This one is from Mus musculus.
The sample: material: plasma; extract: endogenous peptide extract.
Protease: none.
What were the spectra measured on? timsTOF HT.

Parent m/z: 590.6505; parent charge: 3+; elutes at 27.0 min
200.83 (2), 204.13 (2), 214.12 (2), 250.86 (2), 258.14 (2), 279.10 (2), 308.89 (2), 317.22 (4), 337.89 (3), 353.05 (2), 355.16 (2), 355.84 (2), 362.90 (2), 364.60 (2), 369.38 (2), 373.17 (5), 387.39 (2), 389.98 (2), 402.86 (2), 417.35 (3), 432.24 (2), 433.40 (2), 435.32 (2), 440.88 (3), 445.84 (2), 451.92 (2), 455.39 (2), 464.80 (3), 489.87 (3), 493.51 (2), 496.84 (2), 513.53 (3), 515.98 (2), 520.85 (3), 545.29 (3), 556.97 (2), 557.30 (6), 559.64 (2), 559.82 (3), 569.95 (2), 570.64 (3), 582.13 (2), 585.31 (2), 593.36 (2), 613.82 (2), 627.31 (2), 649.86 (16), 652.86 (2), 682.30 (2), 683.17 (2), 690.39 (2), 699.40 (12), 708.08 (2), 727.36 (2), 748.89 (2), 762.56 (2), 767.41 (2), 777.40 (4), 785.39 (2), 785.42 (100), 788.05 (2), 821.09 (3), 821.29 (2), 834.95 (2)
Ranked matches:
#1 TVGDVNTDRPGLLDLKG (very strong, 99%)
PTMs: none
Calculated monoisotopic mass: 1768.9319 Da
Precursor mass error: -1.3 ppm
Backbone bonds with an ion: 8 of 16
Protein match: Acyl-CoA-binding protein (Dbi, P31786)
Protein positions: 36-52
Organism: Mus musculus
Precursor neutral mass: 1768.930 Da
Order not shown by the fragments: N6-L13, K16-G17
Peaks accounted for: 204.13 y2 +KG, 317.22 y3 +L, 432.24 y4 +D, 649.86 y12(2+), 699.40 y13(2+) +V, 785.42 y15(2+) +GD, 834.95 y16(2+) +V, 556.97 y16(3+), 258.14 b3 +TVG, 373.17 b4 +D, 727.36 b14(2+), 690.39 y13-18(2+), 355.16 b4-18